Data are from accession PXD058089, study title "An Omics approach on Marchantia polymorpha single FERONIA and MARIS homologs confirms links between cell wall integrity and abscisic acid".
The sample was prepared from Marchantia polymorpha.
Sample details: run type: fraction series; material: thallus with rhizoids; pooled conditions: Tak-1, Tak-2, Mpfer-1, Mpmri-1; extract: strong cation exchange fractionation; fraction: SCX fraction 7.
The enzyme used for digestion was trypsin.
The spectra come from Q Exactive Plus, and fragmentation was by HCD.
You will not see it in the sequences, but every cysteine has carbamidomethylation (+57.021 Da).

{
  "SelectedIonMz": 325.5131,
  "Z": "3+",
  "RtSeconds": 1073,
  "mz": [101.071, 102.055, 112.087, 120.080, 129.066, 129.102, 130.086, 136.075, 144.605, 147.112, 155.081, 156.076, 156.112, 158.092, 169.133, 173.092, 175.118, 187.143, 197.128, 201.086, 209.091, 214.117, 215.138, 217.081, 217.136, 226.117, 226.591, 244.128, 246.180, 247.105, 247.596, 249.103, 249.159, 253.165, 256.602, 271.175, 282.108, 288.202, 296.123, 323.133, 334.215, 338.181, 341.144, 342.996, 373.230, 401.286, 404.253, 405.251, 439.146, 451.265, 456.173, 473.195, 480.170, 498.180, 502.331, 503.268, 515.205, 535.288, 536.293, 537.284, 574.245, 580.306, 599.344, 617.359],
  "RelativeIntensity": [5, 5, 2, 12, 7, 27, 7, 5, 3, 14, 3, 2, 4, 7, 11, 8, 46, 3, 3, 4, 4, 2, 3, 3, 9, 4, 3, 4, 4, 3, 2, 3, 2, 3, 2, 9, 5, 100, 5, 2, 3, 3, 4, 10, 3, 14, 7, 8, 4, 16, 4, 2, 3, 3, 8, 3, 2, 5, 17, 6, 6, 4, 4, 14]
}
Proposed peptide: NDKDTLIR - 0.99
Modified residues: none; Calculated monoisotopic mass: 973.5193 Da; Matched intensity: 48%; Bond coverage: 6 of 7; Precursor neutral mass: 973.517 Da; Residues whose order the peaks leave open: N1-D2
Peak assignments: 112.09 = Imm-R-NH3; 144.61 = y2++; 158.09 = y1-NH3; 175.12 = y1; 187.14 = TL-CO internal; 197.13 = TL-H2O internal; 215.14 = TL internal; 217.08 = DT internal; 244.13 = DK internal; 271.18 = y2-NH3; 288.20 = y2; 341.14 = b3-NH3; 373.23 = y6++; 401.29 = y3; 456.17 = b4-NH3; 473.20 = b4; 502.33 = y4; 574.25 = b5; 599.34 = y5-H2O; 617.36 = y5